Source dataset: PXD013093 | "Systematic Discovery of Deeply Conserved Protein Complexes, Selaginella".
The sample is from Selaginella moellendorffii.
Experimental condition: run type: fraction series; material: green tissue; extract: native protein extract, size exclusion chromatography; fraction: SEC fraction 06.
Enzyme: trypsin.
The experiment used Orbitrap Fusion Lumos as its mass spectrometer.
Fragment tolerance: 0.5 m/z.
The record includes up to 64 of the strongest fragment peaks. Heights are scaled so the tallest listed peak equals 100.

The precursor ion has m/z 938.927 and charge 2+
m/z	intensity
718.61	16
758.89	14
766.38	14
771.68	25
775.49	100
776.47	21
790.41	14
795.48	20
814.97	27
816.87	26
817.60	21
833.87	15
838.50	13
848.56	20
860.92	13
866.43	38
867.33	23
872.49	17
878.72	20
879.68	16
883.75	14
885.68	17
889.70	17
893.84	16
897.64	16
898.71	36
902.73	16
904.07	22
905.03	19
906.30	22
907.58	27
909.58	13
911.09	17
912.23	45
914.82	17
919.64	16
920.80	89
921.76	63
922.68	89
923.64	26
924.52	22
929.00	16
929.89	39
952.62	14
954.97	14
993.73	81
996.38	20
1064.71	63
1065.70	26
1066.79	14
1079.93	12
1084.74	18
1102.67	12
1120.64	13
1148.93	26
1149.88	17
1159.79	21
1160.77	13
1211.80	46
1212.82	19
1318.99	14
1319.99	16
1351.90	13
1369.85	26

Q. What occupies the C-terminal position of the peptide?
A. Arginine, symbol R.

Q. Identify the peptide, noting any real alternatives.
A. FTSGDGTFAAFGGSDGNIR
P(correct): 0.99

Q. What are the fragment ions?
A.
y7	718.61
y8	775.49
y9	922.68
y10	993.73
y11	1064.71
y12	1211.80
y14	1369.85
y16²⁺	771.68
b11	1102.67
b12	1159.79
b8-H2O	795.48
p-H2O²⁺	929.89
y8 M+1	776.47
y9 M+1	923.64
y11 M+1	1065.70
b12 M+1	1160.77
y12 M+1	1212.82